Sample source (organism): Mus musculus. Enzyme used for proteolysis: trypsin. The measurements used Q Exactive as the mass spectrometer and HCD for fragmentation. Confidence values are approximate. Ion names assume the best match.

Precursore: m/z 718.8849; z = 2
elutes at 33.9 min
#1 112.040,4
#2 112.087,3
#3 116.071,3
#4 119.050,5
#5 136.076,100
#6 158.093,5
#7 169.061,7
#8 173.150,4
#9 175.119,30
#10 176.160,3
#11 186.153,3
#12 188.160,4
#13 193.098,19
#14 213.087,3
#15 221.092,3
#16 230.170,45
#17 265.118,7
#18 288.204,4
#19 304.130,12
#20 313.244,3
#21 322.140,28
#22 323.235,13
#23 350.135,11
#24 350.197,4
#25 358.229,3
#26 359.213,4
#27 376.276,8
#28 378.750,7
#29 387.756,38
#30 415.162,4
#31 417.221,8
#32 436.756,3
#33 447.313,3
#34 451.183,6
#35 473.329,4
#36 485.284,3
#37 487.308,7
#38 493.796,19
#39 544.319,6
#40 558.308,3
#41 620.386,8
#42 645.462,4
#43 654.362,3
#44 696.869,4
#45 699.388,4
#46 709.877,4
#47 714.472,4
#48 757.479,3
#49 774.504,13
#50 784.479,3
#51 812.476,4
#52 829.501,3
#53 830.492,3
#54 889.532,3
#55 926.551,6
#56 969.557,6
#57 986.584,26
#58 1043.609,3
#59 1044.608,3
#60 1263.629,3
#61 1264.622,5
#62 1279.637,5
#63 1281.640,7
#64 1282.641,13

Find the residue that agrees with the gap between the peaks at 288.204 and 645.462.
The residue mass of lysine (K) with a TMT 6/10/11-plex tag is 357.258, which matches the gap of 357.258.

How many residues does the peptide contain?
It has 10 residues.

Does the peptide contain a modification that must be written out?
Yes. Reportable: acetylation on the N-terminus and a TMT 6/10/11-plex tag on K8.

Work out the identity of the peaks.
175.119 (y1), 288.204 (y2), 645.462 (y3), 774.504 (y4), 889.532 (y5), 986.584 (y6), 493.796 (y6++), 544.319 (y7++), 654.362 (y9++), 350.135 (b3), 451.183 (b4), 158.093 (y1-NH3), 757.479 (y4-NH3), 436.756 (y5-NH3++), 969.557 (y6-NH3), 485.284 (y6-NH3++), 169.061 (b2-H2O), 322.140 (a3), 709.877 (precursor-H2O++), 193.098 (internal GY-CO), 213.087 (internal PD), 221.092 (internal GY), 265.118 (internal YT), 487.308 (internal EK(+229.16)), 699.388 (internal PDEK(+229.16)), 812.476 (internal PDEK(+229.16)L), 112.087 (imm. R-NH3), 136.076 (imm. Y), 230.170 (cleaved tag)

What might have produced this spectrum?
(+42.01)-SGYTPDEK(+229.16)LR
Reliability: confident, 99%

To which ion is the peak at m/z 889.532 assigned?
Peak at m/z 889.532, assigned y5: the last 5 residues (DEKLR), charge 1+.

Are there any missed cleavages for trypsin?
1, on the C-terminal side of K8.

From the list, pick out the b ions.
b3 and b4.